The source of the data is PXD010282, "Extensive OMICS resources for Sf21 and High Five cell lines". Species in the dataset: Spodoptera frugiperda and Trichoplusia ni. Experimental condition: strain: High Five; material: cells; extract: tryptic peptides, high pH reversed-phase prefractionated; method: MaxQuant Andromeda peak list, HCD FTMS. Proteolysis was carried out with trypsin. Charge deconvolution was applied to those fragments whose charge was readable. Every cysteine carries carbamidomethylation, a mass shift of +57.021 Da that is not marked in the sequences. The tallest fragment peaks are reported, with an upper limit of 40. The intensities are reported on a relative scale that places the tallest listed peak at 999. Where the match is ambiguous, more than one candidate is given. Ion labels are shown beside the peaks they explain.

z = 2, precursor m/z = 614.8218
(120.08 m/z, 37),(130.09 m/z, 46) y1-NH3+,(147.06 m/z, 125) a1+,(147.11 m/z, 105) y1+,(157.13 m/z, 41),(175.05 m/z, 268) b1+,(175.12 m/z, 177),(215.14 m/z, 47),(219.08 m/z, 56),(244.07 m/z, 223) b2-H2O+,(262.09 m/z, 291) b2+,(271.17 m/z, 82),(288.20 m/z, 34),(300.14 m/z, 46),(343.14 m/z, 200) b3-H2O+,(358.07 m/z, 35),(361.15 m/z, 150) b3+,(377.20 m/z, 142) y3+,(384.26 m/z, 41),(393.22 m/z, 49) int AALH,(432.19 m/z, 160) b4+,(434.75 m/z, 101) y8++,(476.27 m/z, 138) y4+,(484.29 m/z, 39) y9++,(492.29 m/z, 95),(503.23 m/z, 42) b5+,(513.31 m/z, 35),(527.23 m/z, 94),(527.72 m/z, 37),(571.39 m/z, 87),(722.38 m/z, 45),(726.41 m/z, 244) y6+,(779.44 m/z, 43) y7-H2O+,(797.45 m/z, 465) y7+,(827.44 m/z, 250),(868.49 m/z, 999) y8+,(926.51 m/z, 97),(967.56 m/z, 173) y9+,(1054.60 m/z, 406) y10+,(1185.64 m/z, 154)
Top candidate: [+43.0058]-MSVAALHVTEK
Match probability: 90%
Modified residues: carbamylation on the N-terminus | Chemical formula: C52H89N15O17S | Theoretical neutral mass: 1227.6282 Da | Mass error: +0.7 ppm | Explained intensity: 75% | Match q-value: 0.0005 | Stretches of unproven order: L6-H7, T9-E10